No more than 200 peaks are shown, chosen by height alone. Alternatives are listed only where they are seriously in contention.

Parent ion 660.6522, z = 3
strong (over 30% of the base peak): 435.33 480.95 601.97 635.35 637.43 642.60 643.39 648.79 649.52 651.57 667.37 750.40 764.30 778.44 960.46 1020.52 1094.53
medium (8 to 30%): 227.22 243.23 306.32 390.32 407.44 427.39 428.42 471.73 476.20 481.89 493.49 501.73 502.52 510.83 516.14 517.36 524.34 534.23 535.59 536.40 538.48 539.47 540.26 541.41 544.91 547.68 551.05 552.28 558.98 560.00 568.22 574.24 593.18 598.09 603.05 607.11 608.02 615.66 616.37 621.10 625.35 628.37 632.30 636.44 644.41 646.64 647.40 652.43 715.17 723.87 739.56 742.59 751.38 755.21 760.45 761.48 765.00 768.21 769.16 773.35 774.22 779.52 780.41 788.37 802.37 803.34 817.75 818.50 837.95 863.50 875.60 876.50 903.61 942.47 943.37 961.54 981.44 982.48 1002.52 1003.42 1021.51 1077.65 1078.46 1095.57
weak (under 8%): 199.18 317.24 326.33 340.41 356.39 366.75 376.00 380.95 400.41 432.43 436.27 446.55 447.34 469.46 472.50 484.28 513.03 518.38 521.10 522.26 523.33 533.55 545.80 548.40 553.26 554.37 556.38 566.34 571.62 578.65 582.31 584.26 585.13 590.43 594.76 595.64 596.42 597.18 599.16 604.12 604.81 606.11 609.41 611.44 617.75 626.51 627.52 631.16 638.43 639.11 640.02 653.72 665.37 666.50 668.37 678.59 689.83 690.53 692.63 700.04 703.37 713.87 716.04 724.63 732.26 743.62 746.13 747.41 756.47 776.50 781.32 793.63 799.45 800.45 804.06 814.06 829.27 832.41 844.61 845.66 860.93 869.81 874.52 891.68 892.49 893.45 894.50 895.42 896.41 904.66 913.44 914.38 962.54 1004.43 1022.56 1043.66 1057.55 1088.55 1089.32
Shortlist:
1. ETSSM[Oxidation]IINQPLDTVEMR [confident]
Calculated mass: 1978.9340 Da | Share of listed intensity explained: 28% | Bond coverage: 13 of 16 | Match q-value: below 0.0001
Ion assignments:
mz,ion
480.95,y8++
960.46,y8
601.97,y10++
750.40,y6
778.44,b7
1020.52,b9
635.35,y5
435.33,y3
715.17,y12++ or b13-H2O++
510.83,b9++
534.23,y4 or b5-H2O
961.54,y8 isotope
544.91,y9++
751.38,y6 isotope
1002.52,b9-H2O
1021.51,b9 isotope
779.52,b7 isotope
1003.42,b9-H2O isotope
837.95,b15++
723.87,b13++
306.32,y2
903.61,b16++
788.37,y13++
875.60,y15++
863.50,y7
892.49,b8
436.27,y3 isotope
893.45,b8 isotope
665.37,b6
1088.55,y9

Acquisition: The study covers Bathymodiolus thermophilus and Bathymodiolus azoricus. Conditions of this sample: material: gill tissue. The sample was digested using trypsin. MS2 resolution: low (0.5 m/z tolerance).